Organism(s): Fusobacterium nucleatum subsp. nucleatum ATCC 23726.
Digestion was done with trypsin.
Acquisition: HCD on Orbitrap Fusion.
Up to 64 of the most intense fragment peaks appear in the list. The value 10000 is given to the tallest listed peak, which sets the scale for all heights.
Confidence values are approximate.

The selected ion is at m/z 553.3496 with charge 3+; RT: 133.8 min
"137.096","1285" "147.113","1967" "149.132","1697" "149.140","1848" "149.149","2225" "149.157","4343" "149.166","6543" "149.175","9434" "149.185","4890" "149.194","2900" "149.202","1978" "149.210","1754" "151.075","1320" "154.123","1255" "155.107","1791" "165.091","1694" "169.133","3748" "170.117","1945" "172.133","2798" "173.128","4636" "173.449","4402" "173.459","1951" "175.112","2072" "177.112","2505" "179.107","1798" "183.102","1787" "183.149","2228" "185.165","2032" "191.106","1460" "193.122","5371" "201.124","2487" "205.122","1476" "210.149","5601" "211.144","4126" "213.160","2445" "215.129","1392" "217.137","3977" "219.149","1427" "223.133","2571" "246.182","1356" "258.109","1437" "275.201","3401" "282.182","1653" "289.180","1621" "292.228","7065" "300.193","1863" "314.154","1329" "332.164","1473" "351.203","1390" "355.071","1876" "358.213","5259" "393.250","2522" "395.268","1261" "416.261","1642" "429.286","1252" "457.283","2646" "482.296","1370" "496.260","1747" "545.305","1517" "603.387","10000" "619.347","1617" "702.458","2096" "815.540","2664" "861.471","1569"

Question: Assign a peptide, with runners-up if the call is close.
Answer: LMSIVSLVLVPLFVK (98%)

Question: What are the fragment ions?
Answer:
y1 147.113
a2 217.137
y2 246.182
b3-H2O 314.154
b3 332.164
y3 393.250
y5 603.387
y6 702.458
y7 815.540

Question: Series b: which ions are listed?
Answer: b3.

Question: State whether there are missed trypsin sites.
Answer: Zero.